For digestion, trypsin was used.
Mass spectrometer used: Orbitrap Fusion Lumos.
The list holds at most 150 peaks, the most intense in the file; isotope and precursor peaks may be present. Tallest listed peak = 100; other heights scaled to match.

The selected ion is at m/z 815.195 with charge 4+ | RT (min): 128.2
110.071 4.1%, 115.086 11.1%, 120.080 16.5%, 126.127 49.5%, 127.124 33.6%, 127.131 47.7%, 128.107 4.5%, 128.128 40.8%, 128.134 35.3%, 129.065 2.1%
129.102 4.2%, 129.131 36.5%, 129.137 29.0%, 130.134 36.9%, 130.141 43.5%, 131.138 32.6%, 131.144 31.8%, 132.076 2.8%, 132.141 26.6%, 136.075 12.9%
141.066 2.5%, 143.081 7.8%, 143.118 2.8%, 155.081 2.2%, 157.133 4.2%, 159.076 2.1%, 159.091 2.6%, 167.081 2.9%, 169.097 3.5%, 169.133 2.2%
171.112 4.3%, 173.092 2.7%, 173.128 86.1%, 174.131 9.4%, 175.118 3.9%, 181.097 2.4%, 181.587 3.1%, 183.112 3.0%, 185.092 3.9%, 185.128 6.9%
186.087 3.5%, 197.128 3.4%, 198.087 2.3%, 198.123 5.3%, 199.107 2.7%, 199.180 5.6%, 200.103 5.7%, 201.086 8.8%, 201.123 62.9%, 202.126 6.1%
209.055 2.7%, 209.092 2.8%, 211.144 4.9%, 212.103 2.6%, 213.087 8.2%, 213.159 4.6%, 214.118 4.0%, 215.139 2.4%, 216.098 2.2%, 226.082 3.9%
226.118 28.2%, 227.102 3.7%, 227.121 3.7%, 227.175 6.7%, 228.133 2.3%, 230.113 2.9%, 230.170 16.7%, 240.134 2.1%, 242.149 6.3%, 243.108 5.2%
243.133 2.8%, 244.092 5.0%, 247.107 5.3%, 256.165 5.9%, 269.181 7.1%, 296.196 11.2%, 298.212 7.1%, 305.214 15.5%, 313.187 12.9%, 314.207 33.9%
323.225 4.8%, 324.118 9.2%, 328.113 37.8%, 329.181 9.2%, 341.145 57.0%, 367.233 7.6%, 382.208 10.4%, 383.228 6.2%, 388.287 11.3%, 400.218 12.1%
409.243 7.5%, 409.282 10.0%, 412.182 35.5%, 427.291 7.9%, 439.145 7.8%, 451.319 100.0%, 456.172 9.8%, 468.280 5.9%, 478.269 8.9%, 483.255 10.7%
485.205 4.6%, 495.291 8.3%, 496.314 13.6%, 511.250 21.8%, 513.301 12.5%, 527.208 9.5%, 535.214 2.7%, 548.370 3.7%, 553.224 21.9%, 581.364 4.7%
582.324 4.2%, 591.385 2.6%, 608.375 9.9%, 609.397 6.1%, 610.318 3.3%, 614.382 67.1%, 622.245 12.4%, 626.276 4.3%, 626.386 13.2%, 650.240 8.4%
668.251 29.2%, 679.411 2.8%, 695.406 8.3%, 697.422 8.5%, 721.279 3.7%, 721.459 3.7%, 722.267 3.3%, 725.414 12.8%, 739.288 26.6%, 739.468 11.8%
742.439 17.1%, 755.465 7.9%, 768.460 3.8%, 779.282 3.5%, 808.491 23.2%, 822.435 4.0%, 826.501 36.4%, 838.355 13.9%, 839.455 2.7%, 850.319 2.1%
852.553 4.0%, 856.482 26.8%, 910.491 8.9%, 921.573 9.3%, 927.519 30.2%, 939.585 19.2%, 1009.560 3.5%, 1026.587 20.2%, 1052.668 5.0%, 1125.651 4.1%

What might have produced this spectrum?
* TVLLSLQALLAAAEPDDPQDAVVANQYK[+304.2071], probability 0.99

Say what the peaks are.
{"115.086": "internal-AA-CO", "126.127": "tag reporter", "127.124": "tag reporter", "127.131": "tag reporter", "128.128": "tag reporter", "128.134": "tag reporter", "129.131": "tag reporter", "129.137": "tag reporter", "130.134": "tag reporter", "130.141": "tag reporter", "131.138": "tag reporter", "131.144": "tag reporter", "132.141": "tag reporter", "136.075": "imm(Y)", "143.081": "internal-AA", "143.118": "internal-AV-CO", "157.133": "internal-AL-CO", "171.112": "internal-AV", "173.092": "internal-AE-CO", "173.128": "a2", "174.131": "a2 M+1", "183.112": "b2-H2O", "185.092": "internal-PD-CO", "185.128": "internal-AL", "186.087": "internal-AN", "198.123": "internal-PQ-CO", "199.107": "internal-EP-CO", "199.180": "internal-LL-CO", "200.103": "internal-QA", "201.086": "internal-AE", "201.123": "b2", "202.126": "b2 M+1", "209.092": "internal-EP-H2O", "213.087": "internal-PD", "213.159": "internal-VL", "214.118": "internal-AAA", "216.098": "internal-QD-CO", "226.118": "internal-PQ", "227.102": "internal-EP", "227.121": "internal-PQ M+1", "227.175": "internal-LL", "242.149": "internal-LQ", "243.108": "internal-NQ", "244.092": "internal-QD", "256.165": "internal-LAA", "296.196": "b3-H2O", "298.212": "internal-ALL", "305.214": "cleaved tag", "313.187": "internal-LQA", "314.207": "b3", "328.113": "internal-PDD", "329.181": "internal-SLQ", "341.145": "internal-DPQ", "400.218": "internal-SLQA", "409.282": "b4-H2O", "412.182": "internal-PQDA", "427.291": "b4", "451.319": "y1", "456.172": "internal-DDPQ", "496.314": "b5-H2O", "511.250": "internal-PQDAV", "553.224": "internal-PDDPQ", "609.397": "b6-H2O", "610.318": "internal-PQDAVV", "614.382": "y2", "668.251": "internal-PDDPQD", "725.414": "y3-NH3", "742.439": "y3", "755.465": "b7", "808.491": "b8-H2O", "826.501": "b8", "839.455": "y4-NH3", "856.482": "y4", "910.491": "y5-NH3", "921.573": "b9-H2O", "927.519": "y5", "939.585": "b9", "1009.560": "y6-NH3", "1026.587": "y6", "1052.668": "b10", "1125.651": "y7"}

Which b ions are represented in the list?
b2, b3, b4, b7, b8, b9 and b10.

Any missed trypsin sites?
It has none.